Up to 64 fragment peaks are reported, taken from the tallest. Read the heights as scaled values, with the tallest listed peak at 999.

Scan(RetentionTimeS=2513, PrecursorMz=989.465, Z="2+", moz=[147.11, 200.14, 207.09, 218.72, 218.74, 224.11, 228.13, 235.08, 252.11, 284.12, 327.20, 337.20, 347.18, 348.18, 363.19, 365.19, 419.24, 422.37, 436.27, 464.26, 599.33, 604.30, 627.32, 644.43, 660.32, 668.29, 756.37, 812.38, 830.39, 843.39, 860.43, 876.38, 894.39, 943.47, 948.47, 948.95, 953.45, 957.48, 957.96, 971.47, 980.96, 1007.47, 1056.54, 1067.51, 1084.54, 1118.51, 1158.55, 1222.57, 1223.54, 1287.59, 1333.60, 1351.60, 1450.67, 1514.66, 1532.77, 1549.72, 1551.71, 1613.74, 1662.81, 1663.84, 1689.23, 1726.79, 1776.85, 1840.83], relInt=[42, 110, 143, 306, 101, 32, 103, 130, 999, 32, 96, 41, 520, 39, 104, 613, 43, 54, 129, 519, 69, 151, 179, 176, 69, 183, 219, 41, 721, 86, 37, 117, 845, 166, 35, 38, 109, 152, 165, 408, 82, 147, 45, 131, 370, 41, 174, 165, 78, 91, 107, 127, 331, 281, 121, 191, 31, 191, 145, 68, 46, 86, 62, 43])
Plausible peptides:
  HNIVYESQLPEGM(+15.99)TSEK	0.99
Modifications: oxidation on M13
Formula: C84H132N22O31S
Theoretical neutral mass: 1976.9150 Da
Share of listed intensity explained: 80%
Bonds covered: 11 of 16
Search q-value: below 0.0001
Observed mass: 1976.915 Da
Explained peaks:
  147.11 y1
  200.14 int NI-CO
  224.11 a2
  228.13 int NI
  235.08 b2-NH3
  252.11 b2
  284.12 int PEG
  327.20 int NIV
  337.20 a3
  347.18 b3-H2O
  363.19 y3
  365.19 b3
  436.27 a4
  464.26 b4
  599.33 a5
  604.30 y6-CH4SO
  627.32 b5
  668.29 y6
  756.37 b6
  830.39 y8-CH4SO
  843.39 b7
  876.38 y8-H2O
  894.39 y8
  943.47 y9-CH4SO
  953.45 b8-H2O
  971.47 b8
  980.96 parent-NH3 2+
  1007.47 y9
  1056.54 a9
  1067.51 b9-NH3
  1084.54 b9
  1118.51 y10-NH3
  1222.57 y11
  1333.60 y12-H2O
  1351.60 y12
  1450.67 y13-CH4SO
  1514.66 y13
  1613.74 y14
  1662.81 y15-CH4SO
  1726.79 y15
  1776.85 y16-CH4SO

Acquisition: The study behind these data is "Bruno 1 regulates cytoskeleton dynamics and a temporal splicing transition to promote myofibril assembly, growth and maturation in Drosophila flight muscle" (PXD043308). The sample was obtained from Drosophila melanogaster. Digestion was done with trypsin. Recorded with HCD fragmentation (instrument: Q Exactive HF).